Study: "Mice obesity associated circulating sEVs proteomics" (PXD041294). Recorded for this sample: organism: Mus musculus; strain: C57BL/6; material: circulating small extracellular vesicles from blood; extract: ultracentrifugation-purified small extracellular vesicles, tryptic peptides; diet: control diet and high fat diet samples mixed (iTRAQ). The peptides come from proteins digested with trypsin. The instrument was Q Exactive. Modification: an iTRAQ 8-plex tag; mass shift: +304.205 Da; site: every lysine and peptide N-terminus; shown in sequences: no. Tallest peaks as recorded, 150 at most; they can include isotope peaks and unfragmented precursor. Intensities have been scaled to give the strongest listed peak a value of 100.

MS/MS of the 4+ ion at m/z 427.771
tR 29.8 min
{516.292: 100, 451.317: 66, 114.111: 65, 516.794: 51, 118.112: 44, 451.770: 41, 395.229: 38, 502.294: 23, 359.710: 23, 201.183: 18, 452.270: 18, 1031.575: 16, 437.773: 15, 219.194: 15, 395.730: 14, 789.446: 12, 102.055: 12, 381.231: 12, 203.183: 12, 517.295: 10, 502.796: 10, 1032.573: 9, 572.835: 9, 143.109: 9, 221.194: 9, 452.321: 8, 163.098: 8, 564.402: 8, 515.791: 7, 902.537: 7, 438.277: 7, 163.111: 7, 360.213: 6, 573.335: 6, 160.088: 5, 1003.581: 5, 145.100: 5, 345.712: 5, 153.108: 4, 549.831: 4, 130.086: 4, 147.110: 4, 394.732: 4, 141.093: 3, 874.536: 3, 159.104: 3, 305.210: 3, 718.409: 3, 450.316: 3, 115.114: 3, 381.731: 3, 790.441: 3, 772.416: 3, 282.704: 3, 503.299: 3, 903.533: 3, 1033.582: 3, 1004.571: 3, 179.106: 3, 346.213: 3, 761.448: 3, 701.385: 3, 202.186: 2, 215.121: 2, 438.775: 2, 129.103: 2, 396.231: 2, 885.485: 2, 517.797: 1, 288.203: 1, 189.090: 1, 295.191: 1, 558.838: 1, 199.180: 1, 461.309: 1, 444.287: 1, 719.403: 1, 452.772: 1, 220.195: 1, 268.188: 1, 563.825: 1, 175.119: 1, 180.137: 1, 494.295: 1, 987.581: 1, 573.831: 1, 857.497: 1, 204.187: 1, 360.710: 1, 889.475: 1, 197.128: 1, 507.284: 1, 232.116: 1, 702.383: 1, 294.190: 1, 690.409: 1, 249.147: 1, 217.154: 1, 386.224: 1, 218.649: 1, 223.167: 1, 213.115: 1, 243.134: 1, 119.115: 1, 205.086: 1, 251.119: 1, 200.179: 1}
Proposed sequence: RQEALELIK
Estimated confidence: very high, 99%
Modified residues: only the fixed ones
Elemental formula: C62[13C]14H134N20[15N]2O21
Calculated mass: 1707.0504 Da
Explained intensity: 71%
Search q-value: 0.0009
Precursor neutral mass: 1707.055 Da
Fragment matches: 102.06 = E immonium; 114.11 = tag reporter; 115.11 = tag reporter; 118.11 = tag reporter; 119.12 = tag reporter; 243.13 = int LE; 282.70 = y2++; 295.19 = b2++; 305.21 = tag ion; 359.71 = b3++; 360.21 = b3++ M+1; 386.22 = b4-H2O++; 395.23 = b4++; 395.73 = b4++ M+1; 396.23 = b4++ M+2; 451.32 = y1+; 451.77 = b5++; 452.27 = b5++ M+1; 452.32 = y1+ M+1; 452.77 = b5++ M+2; 461.31 = b1+; 507.28 = b6-H2O++; 516.29 = b6++; 516.79 = b6++ M+1; 517.30 = b6++ M+2; 517.80 = b6++ M+3; 563.83 = b7-H2O++; 564.40 = y2+; 572.84 = b7++; 573.34 = b7++ M+1; 573.83 = b7++ M+2; 701.39 = b3-NH3+; 702.38 = b3-NH3+ M+1; 718.41 = b3+; 772.42 = b4-NH3+; 789.45 = b4+; 874.54 = a5+; 902.54 = b5+; 903.53 = b5+ M+1; 1003.58 = a6+; 1031.58 = b6+; 1032.57 = b6+ M+1; 1033.58 = b6+ M+2